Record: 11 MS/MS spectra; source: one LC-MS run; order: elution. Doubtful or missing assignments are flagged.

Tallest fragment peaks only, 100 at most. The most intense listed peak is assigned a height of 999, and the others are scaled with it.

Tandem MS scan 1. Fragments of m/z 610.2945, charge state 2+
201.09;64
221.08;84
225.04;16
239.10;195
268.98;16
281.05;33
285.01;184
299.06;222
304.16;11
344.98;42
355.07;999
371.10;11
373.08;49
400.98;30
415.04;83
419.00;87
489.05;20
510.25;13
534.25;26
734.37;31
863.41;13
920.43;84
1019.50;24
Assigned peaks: 201.09 -> b2; 304.16 -> y2; 510.25 -> y8^2+; 534.25 -> y4; 734.37 -> y5; 863.41 -> y6; 920.43 -> y7; 1019.50 -> y8
Putative peptide: AEVGEK[Lactyl]TEER (40%); else something unlisted (60%)
Neutral mass: 1218.574 Da

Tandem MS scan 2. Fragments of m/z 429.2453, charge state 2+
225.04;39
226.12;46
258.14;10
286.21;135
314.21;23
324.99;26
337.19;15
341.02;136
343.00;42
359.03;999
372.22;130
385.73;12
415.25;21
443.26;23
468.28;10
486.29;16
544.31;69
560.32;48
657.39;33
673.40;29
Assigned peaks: 337.19 -> b4-18; 385.73 -> y6^2+; 560.32 -> y4; 673.40 -> y5
Putative peptide: SPLGQK[Lactyl]R (40%); else something unlisted (60%)
Neutral mass: 856.476 Da

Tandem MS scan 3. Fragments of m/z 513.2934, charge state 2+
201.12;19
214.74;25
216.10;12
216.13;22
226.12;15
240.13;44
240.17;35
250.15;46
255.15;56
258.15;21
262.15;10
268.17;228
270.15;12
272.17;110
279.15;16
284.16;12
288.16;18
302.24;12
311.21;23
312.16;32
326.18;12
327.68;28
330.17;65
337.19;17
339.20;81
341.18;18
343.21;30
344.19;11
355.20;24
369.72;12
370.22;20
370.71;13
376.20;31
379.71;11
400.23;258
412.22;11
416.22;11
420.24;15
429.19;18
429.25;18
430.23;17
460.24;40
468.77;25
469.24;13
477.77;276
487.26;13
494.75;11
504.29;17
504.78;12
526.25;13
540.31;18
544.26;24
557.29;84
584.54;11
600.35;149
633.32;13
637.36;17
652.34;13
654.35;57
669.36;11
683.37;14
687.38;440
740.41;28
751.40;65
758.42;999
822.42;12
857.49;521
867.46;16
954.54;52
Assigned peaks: 226.12 -> int(GAP); 240.17 -> a3; 250.15 -> b3-18; 255.15 -> y2-17; 258.15 -> int(K[Lactyl]G); 268.17 -> b3; 272.17 -> y2; 288.16 -> int(SK[Lactyl]); 311.21 -> a4; 326.18 -> y3-17; 339.20 -> b4; 343.21 -> y3; 344.19 -> y6^2+; 355.20 -> int(PVAS); 370.71 -> y7-18^2+; 379.71 -> y7^2+; 400.23 -> y4; 416.22 -> int(ASK[Lactyl]G); 420.24 -> y8-18^2+; 429.25 -> y8^2+; 468.77 -> y9-18^2+; 477.77 -> y9^2+; 504.29 -> precursor-18^2+; 504.78 -> precursor-17^2+; 600.35 -> y5; 669.36 -> y6-18; 683.37 -> b7; 687.38 -> y6; 740.41 -> y7-18; 758.42 -> y7; 857.49 -> y8; 954.54 -> y9
Putative peptide: APVASK[Lactyl]GAPR (75%); else something unlisted (25%)
Neutral mass: 1024.572 Da

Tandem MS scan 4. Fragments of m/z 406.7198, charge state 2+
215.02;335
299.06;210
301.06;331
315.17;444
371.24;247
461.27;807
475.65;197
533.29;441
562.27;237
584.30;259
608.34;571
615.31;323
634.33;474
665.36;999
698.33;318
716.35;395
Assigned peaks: 315.17 -> int(GGK[Lactyl]); 461.27 -> y4; 608.34 -> y5; 665.36 -> y6
Putative peptide: FGFGGK[Lactyl]K (75%); else FGFGGKK[Lactyl] (10%)
Too few site-determining ions to place the modification firmly.
Species: Homo sapiens | Neutral mass: 811.425 Da

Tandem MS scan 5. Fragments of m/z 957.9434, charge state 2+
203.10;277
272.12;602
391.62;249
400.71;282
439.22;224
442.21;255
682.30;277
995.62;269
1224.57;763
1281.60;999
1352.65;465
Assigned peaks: 203.10 -> b2; 272.12 -> b3-18; 439.22 -> y3; 682.30 -> y5; 1224.57 -> y10; 1281.60 -> y11; 1352.65 -> y12
Putative peptide: TTSLC[Carbamidomethyl]AGPSASK[Lactyl]NEYEK (40%); else something unlisted (60%)
Neutral mass: 1913.872 Da

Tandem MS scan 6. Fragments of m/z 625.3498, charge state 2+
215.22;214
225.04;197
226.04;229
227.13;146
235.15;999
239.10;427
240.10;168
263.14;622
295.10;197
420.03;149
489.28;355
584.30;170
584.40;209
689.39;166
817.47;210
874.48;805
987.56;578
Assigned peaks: 235.15 -> a2; 263.14 -> b2; 489.28 -> y5; 689.39 -> y6; 817.47 -> y7; 874.48 -> y8; 987.56 -> y9
Putative peptide: YVIGQK[Lactyl]GSGIR (75%); else something unlisted (25%)
Neutral mass: 1248.685 Da

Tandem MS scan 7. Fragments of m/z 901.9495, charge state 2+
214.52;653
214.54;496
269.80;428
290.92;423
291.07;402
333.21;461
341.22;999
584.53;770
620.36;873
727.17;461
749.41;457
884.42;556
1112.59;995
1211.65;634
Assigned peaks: 333.21 -> y3; 620.36 -> y5; 749.41 -> y6; 1112.59 -> y9; 1211.65 -> y10
Putative peptide: NSQSSSVSYLESK[Lactyl]SVK picked at isotope +1 (40%); else something unlisted (60%)
Neutral mass: 1801.884 Da (M+1 peak)

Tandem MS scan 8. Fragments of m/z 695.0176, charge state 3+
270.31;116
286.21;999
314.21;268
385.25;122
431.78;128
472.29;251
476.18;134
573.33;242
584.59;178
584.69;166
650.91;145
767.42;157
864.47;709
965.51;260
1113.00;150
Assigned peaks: 286.21 -> a2; 314.21 -> b2; 472.29 -> y4; 476.18 -> int(SSWD); 573.33 -> y5; 767.42 -> y7; 864.47 -> y8; 965.51 -> y9
Putative peptide: K[Lactyl]LSSWDQAETPGHTPSLR picked at isotope +1 (40%); else something unlisted (60%)
Neutral mass: 2082.031 Da (M+1 peak)

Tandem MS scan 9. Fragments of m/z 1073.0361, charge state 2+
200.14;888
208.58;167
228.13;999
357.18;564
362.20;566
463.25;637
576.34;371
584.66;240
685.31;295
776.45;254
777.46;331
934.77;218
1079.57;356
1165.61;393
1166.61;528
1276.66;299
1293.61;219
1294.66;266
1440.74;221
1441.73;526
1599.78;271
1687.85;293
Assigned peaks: 200.14 -> a2; 228.13 -> b2; 357.18 -> b3; 362.20 -> y3; 463.25 -> y4; 576.34 -> y5; 685.31 -> b7-18; 776.45 -> y6; 1165.61 -> y10; 1166.61 -> y10 13C; 1440.74 -> y12
Putative peptide: NLETSSAFQSSSQK[Lactyl]LTSQK picked at isotope +2 (30%); else something unlisted (70%)
Neutral mass: 2144.058 Da (M+2 peak)

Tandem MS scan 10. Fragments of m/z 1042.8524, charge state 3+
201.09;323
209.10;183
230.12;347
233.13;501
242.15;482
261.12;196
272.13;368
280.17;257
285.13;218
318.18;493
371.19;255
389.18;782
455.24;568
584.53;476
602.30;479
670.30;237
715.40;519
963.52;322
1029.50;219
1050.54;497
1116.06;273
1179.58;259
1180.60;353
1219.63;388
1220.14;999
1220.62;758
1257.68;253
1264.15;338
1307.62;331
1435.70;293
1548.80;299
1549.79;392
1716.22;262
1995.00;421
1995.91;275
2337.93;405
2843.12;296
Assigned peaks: 242.15 -> b3; 272.13 -> int(AAE); 318.18 -> y3; 371.19 -> b4; 455.24 -> y4; 602.30 -> y5; 670.30 -> b7-18; 715.40 -> y6; 963.52 -> y8; 1029.50 -> b19-18^2+; 1050.54 -> y9; 1179.58 -> y10; 1219.63 -> y21^2+; 1220.14 -> y21^2+ 13C; 1307.62 -> y11; 1435.70 -> y12; 1548.80 -> y13
Putative peptide: VAAETQ[Deamidated]SPSLFGSTK[Lactyl]LQQESTFLFHGNK picked at isotope +1 (30%); else VAAETQSPSLFGSTK[Lactyl]LQQESTFLFHGNK picked at isotope +2 (5%); else something unlisted (65%)
Either deamidation, or the instrument picked a heavier isotope.
Neutral mass: 3125.535 Da (M+1 peak)

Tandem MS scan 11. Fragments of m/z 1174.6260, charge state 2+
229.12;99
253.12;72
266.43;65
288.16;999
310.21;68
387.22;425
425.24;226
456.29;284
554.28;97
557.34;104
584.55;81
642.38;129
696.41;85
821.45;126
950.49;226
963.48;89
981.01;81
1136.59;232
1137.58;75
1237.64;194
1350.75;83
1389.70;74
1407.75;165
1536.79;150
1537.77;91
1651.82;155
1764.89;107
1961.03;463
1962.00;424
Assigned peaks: 229.12 -> int(LD); 288.16 -> b2; 310.21 -> int(PVL); 387.22 -> b3; 425.24 -> int(PVLD); 456.29 -> y4; 554.28 -> int(PVLDE); 557.34 -> y5; 821.45 -> y7; 950.49 -> y8; 981.01 -> y18^2+; 1136.59 -> y10; 1237.64 -> y11; 1350.75 -> y12; 1407.75 -> y13; 1536.79 -> y14; 1651.82 -> y15; 1764.89 -> y16; 1961.03 -> y18
Putative peptide: SK[Lactyl]VPVLDEGLTSVETYTPAIR picked at isotope +1 (90%)
Bond coverage: 13 of 20 | Species: Homo sapiens | Neutral mass: 2347.237 Da (M+1 peak)

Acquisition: Sample source (organism): Homo sapiens. Sample conditions: strain: HepG2; material: cells; health: hepatoblastoma; genotype: SIRT1 knockout; extract: lysine lactylation peptide enrichment (pan anti-Kla). enzyme=trypsin. Instrument and fragmentation method: Q Exactive HF, HCD.